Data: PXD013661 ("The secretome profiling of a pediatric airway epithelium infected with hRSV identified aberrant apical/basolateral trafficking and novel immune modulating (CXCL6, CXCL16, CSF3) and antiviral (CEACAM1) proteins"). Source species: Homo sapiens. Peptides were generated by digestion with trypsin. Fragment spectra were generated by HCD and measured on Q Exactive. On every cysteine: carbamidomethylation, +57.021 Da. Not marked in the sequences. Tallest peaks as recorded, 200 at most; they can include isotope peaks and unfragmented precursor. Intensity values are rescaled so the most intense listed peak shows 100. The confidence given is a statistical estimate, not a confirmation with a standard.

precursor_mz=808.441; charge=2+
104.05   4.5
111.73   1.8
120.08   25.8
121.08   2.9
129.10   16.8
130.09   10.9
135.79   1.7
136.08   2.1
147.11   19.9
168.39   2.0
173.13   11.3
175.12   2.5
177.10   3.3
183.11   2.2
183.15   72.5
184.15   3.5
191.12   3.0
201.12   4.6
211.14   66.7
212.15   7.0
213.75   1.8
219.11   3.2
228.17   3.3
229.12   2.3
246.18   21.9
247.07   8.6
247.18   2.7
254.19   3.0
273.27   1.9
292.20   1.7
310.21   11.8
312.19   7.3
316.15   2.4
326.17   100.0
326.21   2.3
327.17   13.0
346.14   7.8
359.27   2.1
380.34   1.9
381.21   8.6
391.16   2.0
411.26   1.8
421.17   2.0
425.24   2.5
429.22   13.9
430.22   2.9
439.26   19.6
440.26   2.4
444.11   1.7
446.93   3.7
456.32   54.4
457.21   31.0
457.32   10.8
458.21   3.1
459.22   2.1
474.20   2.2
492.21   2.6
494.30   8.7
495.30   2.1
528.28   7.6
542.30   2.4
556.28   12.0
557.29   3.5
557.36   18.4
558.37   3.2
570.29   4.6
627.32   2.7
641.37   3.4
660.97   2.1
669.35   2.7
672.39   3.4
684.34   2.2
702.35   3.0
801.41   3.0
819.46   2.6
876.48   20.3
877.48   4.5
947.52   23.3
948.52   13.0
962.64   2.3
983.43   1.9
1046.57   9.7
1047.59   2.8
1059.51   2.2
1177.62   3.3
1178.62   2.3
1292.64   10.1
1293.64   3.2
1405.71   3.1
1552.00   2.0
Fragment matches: Imm-M at 104.05; Imm-F at 120.08; Imm-F+i at 121.08; y1-H2O at 129.10; y1-NH3 at 130.09; y1 at 147.11; a2 at 183.15; a2+i at 184.15; int LD-CO at 201.12; b2 at 211.14; b2+i at 212.15; y2-H2O at 228.17; int LD at 229.12; y2 at 246.18; int DM at 247.07; y2+i at 247.18; int PLV at 310.21; int TPL at 312.19; int PLD at 326.17; int PLD+i at 327.17; int DMV at 346.14; y3 at 359.27; a4 at 411.26; int GFN(+0.98)T at 421.17; b4 at 439.26; b4+i at 440.26; y4 at 456.32; int PLDM at 457.21; y4+i at 457.32; int PLDM+i at 458.21; int LDMV at 459.22; a5 at 542.30; int PLDMV at 556.28; int PLDMV+i at 557.29; y5 at 557.36; y5+i at 558.37; b5 at 570.29; int PLDMVA at 627.32; a6 at 641.37; b6 at 669.35; y6 at 672.39; y7 at 819.46; y8 at 876.48; y8+i at 877.48; y9 at 947.52; y9+i at 948.52; y10 at 1046.57; b10 at 1059.51; y11 at 1177.62; y11+i at 1178.62; y12 at 1292.64; y12+i at 1293.64; y13 at 1405.71
Top hit: IPLDMVAGFN(+0.98)TPLVK
Estimated confidence: 99%
Close rivals: n/a
Modifications: deamidation on N10; Monoisotopic mass: 1614.8691 Da; Share of listed intensity explained: 85%; Bond coverage: 13 of 14; Source protein: BPI fold-containing family B member 1 (BPIFB1, Q8TDL5); Location: 112-126; Protein's organism: Homo sapiens; Measured neutral mass: 1614.867 Da; Order not shown by the fragments: I1-P2